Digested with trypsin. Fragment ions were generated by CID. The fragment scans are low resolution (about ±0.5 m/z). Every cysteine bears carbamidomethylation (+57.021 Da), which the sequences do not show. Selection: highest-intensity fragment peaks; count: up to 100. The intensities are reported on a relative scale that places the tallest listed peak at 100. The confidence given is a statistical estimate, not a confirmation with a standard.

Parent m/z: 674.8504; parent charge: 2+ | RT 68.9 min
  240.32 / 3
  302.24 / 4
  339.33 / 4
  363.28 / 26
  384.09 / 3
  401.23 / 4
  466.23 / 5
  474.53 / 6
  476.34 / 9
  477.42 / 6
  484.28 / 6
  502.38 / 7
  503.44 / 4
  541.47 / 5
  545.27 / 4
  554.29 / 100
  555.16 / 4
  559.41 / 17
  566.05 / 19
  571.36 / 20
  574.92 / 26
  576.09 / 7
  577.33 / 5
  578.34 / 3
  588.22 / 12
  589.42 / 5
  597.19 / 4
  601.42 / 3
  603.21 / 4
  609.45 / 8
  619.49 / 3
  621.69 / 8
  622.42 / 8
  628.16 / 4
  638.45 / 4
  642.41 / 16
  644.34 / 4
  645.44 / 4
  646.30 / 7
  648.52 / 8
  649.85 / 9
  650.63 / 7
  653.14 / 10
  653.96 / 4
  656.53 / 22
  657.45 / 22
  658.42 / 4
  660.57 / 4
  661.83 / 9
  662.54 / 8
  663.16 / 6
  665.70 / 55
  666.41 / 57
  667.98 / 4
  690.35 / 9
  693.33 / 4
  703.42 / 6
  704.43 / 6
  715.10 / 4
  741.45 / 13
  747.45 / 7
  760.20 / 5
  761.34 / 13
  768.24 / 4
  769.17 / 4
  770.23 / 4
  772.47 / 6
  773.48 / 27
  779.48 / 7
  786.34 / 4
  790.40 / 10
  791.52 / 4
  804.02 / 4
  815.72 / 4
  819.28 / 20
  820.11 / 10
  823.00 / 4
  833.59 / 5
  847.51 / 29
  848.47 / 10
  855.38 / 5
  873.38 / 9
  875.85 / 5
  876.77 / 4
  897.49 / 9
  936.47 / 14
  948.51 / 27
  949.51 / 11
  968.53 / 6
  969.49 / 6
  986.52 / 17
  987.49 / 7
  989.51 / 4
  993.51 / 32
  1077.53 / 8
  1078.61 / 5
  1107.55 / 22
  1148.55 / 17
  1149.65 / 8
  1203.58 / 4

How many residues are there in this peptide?
It has 13 residues.

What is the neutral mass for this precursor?
1347.686 Da = 2 × (m/z − 1.00728).

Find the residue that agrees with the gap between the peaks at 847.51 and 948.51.
The spacing of 101.00 matches threonine (T), whose residue mass is 101.05.

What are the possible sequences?
SIAETGSNILSEK
Chance of being right: 99%

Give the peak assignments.
363.28 is y3, 476.34 is y4, 703.42 is y6, 790.40 is y7, 847.51 is y8, 948.51 is y9, 1077.53 is y10, 1148.55 is y11, 574.92 is y11^2, 401.23 is b4, 502.38 is b5, 559.41 is b6, 646.30 is b7, 873.38 is b9, 986.52 is b10, 571.36 is y5-H2O, 772.47 is y7-H2O, 773.48 is y7-NH3, 484.28 is b5-H2O, 855.38 is b9-H2O, 968.53 is b10-H2O, 969.49 is b10-NH3, 665.70 is p-H2O^2, 791.52 is y7 iso1, 848.47 is y8 iso1, 949.51 is y9 iso1, 987.49 is b10 iso1, 1078.61 is y10 iso1, 1149.65 is y11 iso1

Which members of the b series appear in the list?
b4, b5, b6, b7, b9 and b10.

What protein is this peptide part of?
Latrophilin-3 (A0A8W8JY74), residues 362 to 374; number of other genes with the same peptide: 1.

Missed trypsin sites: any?
None present.